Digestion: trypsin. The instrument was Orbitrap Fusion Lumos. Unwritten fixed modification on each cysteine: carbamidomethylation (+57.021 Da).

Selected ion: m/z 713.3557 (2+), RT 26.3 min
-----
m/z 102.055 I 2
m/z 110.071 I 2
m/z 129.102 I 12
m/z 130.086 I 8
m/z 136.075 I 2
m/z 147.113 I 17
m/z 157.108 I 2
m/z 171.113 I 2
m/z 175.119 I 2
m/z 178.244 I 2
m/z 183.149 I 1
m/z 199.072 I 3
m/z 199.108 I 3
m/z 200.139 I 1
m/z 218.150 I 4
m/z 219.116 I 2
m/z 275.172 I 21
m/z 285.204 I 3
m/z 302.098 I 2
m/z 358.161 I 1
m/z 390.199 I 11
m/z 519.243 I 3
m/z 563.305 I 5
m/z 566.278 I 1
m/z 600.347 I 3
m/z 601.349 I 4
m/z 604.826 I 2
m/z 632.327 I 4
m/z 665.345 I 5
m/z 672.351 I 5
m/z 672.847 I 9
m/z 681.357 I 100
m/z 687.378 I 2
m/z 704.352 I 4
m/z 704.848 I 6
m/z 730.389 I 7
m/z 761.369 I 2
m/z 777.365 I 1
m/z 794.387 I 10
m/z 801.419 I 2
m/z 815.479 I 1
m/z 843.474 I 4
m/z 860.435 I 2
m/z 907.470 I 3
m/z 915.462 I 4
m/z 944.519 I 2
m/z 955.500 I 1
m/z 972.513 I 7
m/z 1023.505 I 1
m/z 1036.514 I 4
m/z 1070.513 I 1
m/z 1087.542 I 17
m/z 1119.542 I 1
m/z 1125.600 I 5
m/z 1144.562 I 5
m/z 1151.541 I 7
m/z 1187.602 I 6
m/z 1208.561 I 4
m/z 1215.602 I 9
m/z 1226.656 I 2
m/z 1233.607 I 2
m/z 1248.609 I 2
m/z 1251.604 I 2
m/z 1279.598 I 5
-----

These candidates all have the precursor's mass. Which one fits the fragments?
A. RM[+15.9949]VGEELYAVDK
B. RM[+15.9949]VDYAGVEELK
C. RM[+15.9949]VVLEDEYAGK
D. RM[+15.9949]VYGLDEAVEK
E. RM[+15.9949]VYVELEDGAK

Option E: RM[+15.9949]VYVELEDGAK. The matched b and y ions number 3 for A, 4 for B, 5 for C, 5 for D and 17 for E.

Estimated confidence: 0.99
Marked peaks: {"Imm-E": 102.055, "y1-H2O": 129.102, "y1-NH3": 130.086, "Imm-Y": 136.075, "y1": 147.113, "y2-H2O": 200.139, "y2": 218.150, "y3": 275.172, "internal EDG": 302.098, "internal LED": 358.161, "y4": 390.199, "y5": 519.243, "b4": 566.278, "b5-CH4SO": 601.349, "y6": 632.327, "b5": 665.345, "p-CH4SO²⁺": 681.357, "p-H2O²⁺": 704.352, "p-NH3²⁺": 704.848, "b6-CH4SO": 730.389, "y7": 761.369, "b6-NH3": 777.365, "b6": 794.387, "b7-CH4SO": 843.474, "y8": 860.435, "b7": 907.470, "b8-CH4SO": 972.513, "y9": 1023.505, "b8": 1036.514, "b9-CH4SO": 1087.542, "b10-CH4SO": 1144.562, "b9": 1151.541, "b10": 1208.561, "b11-CH4SO": 1215.602, "y11-H2O": 1251.604, "b11": 1279.598}